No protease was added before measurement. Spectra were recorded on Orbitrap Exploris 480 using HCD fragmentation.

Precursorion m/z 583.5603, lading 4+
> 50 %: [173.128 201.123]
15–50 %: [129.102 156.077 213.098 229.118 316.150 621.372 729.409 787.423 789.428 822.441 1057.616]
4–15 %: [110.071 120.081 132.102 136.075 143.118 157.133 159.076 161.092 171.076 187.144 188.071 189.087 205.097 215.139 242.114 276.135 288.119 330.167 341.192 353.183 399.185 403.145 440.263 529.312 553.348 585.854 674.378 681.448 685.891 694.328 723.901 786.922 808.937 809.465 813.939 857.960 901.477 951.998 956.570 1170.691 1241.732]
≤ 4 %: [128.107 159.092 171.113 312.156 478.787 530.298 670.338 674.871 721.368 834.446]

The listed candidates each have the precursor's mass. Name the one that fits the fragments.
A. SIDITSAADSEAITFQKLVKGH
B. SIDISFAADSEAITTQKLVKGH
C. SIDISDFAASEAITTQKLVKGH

A
Matched ions (b and y): 22 for A, 9 for B and 9 for C.

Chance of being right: 99%
Marked peaks: 110.071 Imm-H, 120.081 Imm-F, 156.077 y1, 159.076 int SA, 161.092 int TS-CO, 171.076 int TS-H2O, 173.128 a2, 187.144 int IT-CO, 189.087 int TS, 201.123 b2, 213.098 y2, 215.139 int IT, 229.118 int ID, 276.135 int FQ, 288.119 int SEA, 312.156 int DIT-H2O, 316.150 b3, 330.167 int DIT, 341.192 y3, 403.145 int ADSE, 440.263 y4, 478.787 y8^2, 529.312 y9^2, 553.348 y5, 585.854 y10^2, 621.372 y11^2, 670.338 b7-H2O, 685.891 y12^2, 729.409 y13^2, 786.922 y14^2, 787.423 y14^2 13C, 822.441 y15^2, 857.960 y16^2, 901.477 y17^2, 951.998 y18^2, 956.570 y8, 1057.616 y9, 1170.691 y10, 1241.732 y11